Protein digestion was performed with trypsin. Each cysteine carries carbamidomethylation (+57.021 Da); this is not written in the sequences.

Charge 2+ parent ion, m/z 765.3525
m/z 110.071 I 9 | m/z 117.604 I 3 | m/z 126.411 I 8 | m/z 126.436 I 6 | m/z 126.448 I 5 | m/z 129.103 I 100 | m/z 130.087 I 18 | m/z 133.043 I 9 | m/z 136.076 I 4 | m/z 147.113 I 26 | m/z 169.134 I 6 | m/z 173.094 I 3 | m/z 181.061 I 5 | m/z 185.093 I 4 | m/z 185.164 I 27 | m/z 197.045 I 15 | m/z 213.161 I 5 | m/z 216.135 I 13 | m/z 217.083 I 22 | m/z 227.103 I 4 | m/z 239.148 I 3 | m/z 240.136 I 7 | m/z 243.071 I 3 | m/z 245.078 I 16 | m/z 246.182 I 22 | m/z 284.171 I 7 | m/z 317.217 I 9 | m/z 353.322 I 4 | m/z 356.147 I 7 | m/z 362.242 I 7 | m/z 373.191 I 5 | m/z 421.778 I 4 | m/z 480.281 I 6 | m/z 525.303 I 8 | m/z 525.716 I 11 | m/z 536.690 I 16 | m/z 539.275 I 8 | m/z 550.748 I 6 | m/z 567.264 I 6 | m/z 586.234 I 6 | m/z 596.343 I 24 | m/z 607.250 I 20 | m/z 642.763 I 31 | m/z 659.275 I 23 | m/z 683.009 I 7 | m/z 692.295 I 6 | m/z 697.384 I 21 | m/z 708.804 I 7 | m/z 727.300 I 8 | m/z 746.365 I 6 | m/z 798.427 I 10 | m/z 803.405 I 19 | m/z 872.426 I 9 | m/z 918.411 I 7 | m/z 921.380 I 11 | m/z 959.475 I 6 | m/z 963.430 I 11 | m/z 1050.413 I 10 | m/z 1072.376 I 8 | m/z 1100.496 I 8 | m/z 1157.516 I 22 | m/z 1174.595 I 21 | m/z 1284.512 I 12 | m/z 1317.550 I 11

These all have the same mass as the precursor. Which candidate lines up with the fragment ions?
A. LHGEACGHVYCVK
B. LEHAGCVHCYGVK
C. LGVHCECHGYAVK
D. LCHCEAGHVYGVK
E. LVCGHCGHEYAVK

Option E. The matched b and y ions number 6 for A, 6 for B, 13 for C, 6 for D and 23 for E.

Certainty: 0.99
Interpreted peaks: 110.071 is imm H, 129.103 is y1-H2O, 130.087 is y1-NH3, 133.043 is imm C(cam), 136.076 is imm Y, 147.113 is y1, 185.164 is a2, 213.161 is b2, 246.182 is y2, 317.217 is y3, 373.191 is b3, 480.281 is y4, 525.716 is b9²⁺, 539.275 is a5, 550.748 is y9²⁺, 567.264 is b5, 607.250 is b10²⁺, 642.763 is b11²⁺, 659.275 is y11²⁺, 692.295 is b12²⁺, 708.804 is y12²⁺, 727.300 is b6, 803.405 is y7, 921.380 is b8, 963.430 is y8, 1050.413 is b9, 1100.496 is y9, 1157.516 is y10, 1284.512 is b11, 1317.550 is y11